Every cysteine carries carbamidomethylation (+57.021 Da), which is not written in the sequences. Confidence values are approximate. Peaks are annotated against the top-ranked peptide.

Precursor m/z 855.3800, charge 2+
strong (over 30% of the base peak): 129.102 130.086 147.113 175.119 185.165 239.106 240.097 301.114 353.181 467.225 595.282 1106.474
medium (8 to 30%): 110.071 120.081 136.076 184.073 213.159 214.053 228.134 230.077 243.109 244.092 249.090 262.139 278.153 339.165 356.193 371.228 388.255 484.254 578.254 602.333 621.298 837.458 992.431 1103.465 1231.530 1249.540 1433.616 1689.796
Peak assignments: 147.113 y1 +K; 278.153 y2 +M; 992.431 y8; 1249.540 y10 +EQ; 213.159 b2 +VI; 129.102 y1-18; 130.086 y1-17; 1103.465 y9-17; 1231.530 y10-18; 1433.616 y12-64; 185.165 a2
Proposed sequence: VITM(+15.99)EQDENDQLMK (likely, 75%)

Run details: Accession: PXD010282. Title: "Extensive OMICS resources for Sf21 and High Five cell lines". Species listed for the study: Spodoptera frugiperda and Trichoplusia ni. Experimental condition: strain: Sf21; material: cells; extract: tryptic peptides, high pH reversed-phase prefractionated; method: MaxQuant Andromeda peak list, HCD FTMS. The enzyme used for digestion was trypsin. Note that fragments of known charge are reported as if singly charged.